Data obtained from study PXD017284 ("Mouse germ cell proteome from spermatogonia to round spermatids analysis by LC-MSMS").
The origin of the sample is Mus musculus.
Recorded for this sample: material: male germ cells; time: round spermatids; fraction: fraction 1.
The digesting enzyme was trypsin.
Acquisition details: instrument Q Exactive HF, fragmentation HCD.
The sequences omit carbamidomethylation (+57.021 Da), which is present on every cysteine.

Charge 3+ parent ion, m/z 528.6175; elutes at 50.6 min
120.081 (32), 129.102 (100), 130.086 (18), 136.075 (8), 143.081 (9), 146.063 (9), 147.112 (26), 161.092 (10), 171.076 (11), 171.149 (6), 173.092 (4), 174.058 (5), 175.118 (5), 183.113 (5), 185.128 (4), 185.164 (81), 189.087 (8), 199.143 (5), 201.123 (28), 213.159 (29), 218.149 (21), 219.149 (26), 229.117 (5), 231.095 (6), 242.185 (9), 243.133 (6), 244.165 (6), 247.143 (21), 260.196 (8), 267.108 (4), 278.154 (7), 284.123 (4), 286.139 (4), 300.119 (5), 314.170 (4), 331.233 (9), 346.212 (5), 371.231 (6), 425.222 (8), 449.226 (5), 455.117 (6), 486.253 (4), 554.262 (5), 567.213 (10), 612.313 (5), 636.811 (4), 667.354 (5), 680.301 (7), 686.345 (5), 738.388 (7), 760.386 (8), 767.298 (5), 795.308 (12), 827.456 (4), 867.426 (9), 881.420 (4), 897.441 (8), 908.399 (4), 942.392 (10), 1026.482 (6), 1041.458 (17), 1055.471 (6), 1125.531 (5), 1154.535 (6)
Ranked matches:
1. LVVFVEHGQEDLKA | 99%
Mods: none; Formula: C72H114N18O22; Calculated monoisotopic mass: 1582.8355 Da; Intensity explained: 34%; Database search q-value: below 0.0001; Protein: Calcineurin subunit B type 2 (Ppp3r2, Q63811); Residues: 166-179; Measured neutral mass: 1582.831 Da; Order taken from the database: L1-V2, F4-V5, G8-D11, K13-A14
Fragment assignments: 120.081 = imm(F) | 185.164 = a2 | 201.123 = y2-17 | 213.159 = b2 | 218.149 = y2 | 331.233 = y3 | 346.212 = VVF internal | 449.226 = y8^2+ | 486.253 = EDLK internal | 636.811 = y11^2+ | 686.345 = y12^2+ | 760.386 = y7 | 897.441 = y8 | 1026.482 = y9
Likely also present: STEALEFMK/2 at m/z 528.26, with 147.112 = y1 | 189.087 = b2 | 278.154 = y2 | 425.222 = y3 | 554.262 = y4 | 738.388 = y6 | 867.426 = y7